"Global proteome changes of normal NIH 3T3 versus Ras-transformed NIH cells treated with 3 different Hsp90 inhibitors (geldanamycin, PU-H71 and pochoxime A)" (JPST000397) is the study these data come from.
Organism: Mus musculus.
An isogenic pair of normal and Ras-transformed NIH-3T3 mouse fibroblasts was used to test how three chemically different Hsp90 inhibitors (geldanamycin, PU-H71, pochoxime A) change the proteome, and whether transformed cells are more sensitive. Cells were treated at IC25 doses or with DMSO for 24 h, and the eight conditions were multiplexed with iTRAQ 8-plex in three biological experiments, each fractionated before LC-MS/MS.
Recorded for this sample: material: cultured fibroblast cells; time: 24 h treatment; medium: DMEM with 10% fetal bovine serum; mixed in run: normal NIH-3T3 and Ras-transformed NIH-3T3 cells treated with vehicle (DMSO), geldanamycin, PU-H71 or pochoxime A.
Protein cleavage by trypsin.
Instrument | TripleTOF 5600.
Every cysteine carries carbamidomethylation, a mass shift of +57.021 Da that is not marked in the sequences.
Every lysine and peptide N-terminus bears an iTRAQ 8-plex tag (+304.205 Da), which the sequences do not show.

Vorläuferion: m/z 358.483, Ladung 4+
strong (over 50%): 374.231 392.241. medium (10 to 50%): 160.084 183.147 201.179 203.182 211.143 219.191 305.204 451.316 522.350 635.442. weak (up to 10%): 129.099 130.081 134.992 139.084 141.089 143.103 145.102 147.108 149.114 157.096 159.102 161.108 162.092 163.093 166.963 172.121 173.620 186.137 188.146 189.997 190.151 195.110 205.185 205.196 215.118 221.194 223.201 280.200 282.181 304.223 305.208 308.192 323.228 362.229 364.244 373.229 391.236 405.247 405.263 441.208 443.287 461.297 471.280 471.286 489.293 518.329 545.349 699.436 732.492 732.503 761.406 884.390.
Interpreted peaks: [(451.316, "y1 +K"), (522.350, "y2 +A"), (635.442, "y3 +L"), (732.492, "y4 +P"), (392.241, "b1 +S"), (489.293, "b2 +P"), (699.436, "b4 +PI"), (471.286, "b2-H2O"), (364.244, "a1"), (461.297, "a2"), (282.181, "internal PLA"), (405.247, "internal PPIP"), (518.329, "internal PPIPL")]
Match: SPPIPLAK
Confidence in the match: very strong
Mods: only the fixed ones
Molecular formula: C53[13C]14H115N15[15N]2O16
Theoretical neutral mass: 1429.9118 Da
Intensity explained: 28%
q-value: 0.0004
From protein: Protein disulfide-isomerase A4 (Pdia4, P08003)
Neutral mass: 1429.903 Da